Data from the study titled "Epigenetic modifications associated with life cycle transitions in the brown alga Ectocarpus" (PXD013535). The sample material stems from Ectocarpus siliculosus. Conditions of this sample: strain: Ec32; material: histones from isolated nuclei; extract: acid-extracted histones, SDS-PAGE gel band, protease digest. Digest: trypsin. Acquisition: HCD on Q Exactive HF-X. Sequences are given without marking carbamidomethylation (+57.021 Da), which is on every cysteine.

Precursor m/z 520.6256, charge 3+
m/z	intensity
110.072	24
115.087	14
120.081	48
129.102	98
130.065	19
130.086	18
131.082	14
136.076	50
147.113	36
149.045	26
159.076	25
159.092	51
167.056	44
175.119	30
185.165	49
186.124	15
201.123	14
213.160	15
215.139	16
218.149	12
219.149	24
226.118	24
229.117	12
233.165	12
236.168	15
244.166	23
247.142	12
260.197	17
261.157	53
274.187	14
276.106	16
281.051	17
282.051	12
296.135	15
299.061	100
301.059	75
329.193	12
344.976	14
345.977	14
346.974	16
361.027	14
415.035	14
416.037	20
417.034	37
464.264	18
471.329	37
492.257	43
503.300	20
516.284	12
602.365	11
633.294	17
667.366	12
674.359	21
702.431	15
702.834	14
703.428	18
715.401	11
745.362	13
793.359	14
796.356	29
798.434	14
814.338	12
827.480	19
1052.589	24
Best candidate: LVASHPQPQVASVAR, probability 0.90
Elemental formula: C68H114N22O20; Theoretical neutral mass: 1558.8580 Da; Precursor mass error: -1.9 ppm; Bond coverage: 6 of 14; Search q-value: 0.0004; Protein match: Vesicle coat complex COPII, subunit SEC31 (SEC31, D8LBR5); Position in protein: 119-133
Assigned peaks: 110.072 -> H immonium; 175.119 -> y1; 185.165 -> a2; 213.160 -> b2; 503.300 -> y5; 602.365 -> y6; 674.359 -> y13++; 715.401 -> b7-H2O; 827.480 -> y8; 1052.589 -> y10